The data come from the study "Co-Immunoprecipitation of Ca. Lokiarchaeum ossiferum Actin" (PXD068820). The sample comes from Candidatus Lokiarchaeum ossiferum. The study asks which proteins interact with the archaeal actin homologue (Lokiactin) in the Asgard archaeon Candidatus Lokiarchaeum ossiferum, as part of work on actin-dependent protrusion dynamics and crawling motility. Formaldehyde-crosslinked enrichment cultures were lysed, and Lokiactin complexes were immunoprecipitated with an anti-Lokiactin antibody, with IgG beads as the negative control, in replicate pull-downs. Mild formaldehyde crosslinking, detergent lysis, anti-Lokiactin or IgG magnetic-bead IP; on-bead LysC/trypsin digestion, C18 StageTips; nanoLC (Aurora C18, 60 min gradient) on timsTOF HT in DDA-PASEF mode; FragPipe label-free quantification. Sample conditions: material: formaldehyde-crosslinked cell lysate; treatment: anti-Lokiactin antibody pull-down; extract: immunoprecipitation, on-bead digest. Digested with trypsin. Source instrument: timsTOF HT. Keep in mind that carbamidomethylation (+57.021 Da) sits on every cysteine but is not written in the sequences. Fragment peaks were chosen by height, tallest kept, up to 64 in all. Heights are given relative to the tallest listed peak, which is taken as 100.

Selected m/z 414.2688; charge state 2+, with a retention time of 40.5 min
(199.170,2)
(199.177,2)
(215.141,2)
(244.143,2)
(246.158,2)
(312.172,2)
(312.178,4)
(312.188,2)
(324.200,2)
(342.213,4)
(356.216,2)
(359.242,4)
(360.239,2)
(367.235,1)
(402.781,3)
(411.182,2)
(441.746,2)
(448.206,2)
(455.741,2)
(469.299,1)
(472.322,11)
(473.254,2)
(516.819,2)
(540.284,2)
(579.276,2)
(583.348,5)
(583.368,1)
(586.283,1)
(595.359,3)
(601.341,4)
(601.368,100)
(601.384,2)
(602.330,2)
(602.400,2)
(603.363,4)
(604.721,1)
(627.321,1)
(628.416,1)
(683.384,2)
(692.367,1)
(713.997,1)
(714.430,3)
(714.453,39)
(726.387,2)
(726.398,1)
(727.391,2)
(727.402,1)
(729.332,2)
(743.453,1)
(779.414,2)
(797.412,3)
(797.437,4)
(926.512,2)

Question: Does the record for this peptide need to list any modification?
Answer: Negative.

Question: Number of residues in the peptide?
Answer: A total of 7 residues.

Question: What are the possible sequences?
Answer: IIEILAR
Confidence: 99%

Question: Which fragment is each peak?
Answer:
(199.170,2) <none>
(199.177,2) <a2>
(215.141,2) <none>
(244.143,2) <none>
(246.158,2) <y2>
(312.172,2) <none>
(312.178,4) <none>
(312.188,2) <none>
(324.200,2) <none>
(342.213,4) <y3-NH3>
(356.216,2) <b3>
(359.242,4) <y3>
(360.239,2) <none>
(367.235,1) <none>
(402.781,3) <none>
(411.182,2) <none>
(441.746,2) <none>
(448.206,2) <none>
(455.741,2) <none>
(469.299,1) <b4>
(472.322,11) <y4>
(473.254,2) <none>
(516.819,2) <none>
(540.284,2) <none>
(579.276,2) <none>
(583.348,5) <y5-H2O>
(583.368,1) <none>
(586.283,1) <none>
(595.359,3) <none>
(601.341,4) <none>
(601.368,100) <y5>
(601.384,2) <none>
(602.330,2) <none>
(602.400,2) <none>
(603.363,4) <none>
(604.721,1) <none>
(627.321,1) <none>
(628.416,1) <none>
(683.384,2) <none>
(692.367,1) <none>
(713.997,1) <none>
(714.430,3) <none>
(714.453,39) <y6>
(726.387,2) <none>
(726.398,1) <none>
(727.391,2) <none>
(727.402,1) <none>
(729.332,2) <none>
(743.453,1) <none>
(779.414,2) <none>
(797.412,3) <none>
(797.437,4) <none>
(926.512,2) <none>